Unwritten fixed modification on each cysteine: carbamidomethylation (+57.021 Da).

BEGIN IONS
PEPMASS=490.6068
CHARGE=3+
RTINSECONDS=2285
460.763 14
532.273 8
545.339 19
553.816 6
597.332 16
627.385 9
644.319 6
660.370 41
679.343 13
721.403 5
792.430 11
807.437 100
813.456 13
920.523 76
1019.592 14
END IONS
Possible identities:
#1 YLSSVLFDELRK, very strong, 99%
Modifications: none
Elemental formula: C68H108N16O20
Calculated monoisotopic mass: 1468.7926 Da
Measured neutral mass: 1468.799 Da
Order not fixed by the main ion series: Y1-L2, E9-K12
Fragment ions: y7^2+ at 460.763, b5-H2O at 532.273, y4 at 545.339, y9^2+ at 553.816, y10^2+ at 597.332, y5 at 660.370, b7-H2O at 792.430, y6 at 807.437, y7 at 920.523, y8 at 1019.592

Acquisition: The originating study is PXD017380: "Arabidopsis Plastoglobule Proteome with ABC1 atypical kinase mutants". Source species: Arabidopsis thaliana. Sample details: strain: Col-0; time: 2.5 weeks growth; medium: soil, 16 hour photoperiod. enzyme=trypsin. Acquired on Q Exactive.